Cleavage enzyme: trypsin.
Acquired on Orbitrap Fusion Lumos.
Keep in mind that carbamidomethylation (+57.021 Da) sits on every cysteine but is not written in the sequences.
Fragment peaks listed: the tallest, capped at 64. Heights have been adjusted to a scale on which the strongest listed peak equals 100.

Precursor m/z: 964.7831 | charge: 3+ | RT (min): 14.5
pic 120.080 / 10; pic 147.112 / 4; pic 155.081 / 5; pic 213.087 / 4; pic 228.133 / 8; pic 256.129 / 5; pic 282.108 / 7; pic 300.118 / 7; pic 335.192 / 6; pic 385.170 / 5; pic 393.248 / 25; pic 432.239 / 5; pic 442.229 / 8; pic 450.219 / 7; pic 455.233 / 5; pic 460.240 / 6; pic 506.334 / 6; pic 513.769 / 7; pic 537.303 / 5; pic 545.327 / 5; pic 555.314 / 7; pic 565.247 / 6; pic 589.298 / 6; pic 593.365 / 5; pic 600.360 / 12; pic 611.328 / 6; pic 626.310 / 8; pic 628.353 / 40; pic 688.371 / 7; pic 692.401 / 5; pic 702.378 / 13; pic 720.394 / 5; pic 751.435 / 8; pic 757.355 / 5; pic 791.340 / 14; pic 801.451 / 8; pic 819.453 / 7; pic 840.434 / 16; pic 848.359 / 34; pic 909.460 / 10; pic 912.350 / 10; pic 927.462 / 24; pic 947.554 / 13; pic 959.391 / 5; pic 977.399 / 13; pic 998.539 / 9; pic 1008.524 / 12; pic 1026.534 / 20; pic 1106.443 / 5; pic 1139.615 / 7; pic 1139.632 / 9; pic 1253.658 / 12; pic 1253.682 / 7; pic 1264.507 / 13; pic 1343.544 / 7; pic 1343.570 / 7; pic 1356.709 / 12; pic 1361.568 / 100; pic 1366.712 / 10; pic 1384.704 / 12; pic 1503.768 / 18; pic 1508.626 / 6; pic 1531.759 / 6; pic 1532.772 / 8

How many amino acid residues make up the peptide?
26 residues.

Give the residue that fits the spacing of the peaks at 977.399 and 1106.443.
The residue mass of glutamate (E) is 129.043, which matches the gap of 129.044.

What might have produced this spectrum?
QRFPVPDSVLNMFPGTEEGPEDDSTK
Estimated probability: 99%
Next best: none found

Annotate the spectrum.
120.080 = imm. F; 147.112 = y1; 155.081 = internal PG; 213.087 = internal PD; 228.133 = internal LN; 256.129 = internal PGT; 282.108 = internal PDS-H2O; 300.118 = internal PDS; 335.192 = y3; 385.170 = internal PGTE; 432.239 = b3; 450.219 = y4; 455.233 = b8-H2O²⁺; 513.769 = b9²⁺; 565.247 = y5; 600.360 = a5; 611.328 = b5-NH3; 626.310 = internal PDSVLN; 628.353 = b5; 791.340 = y7; 840.434 = b7; 848.359 = y8; 909.460 = b8-H2O; 927.462 = b8; 959.391 = y9-H2O; 977.399 = y9; 998.539 = a9; 1008.524 = b9-H2O; 1026.534 = b9; 1106.443 = y10; 1139.615 = b10; 1253.658 = b11; 1264.507 = y12; 1343.570 = y13-H2O; 1356.709 = a12; 1361.568 = y13; 1384.704 = b12; 1503.768 = a13; 1508.626 = y14; 1531.759 = b13; 1532.772 = b13 M+1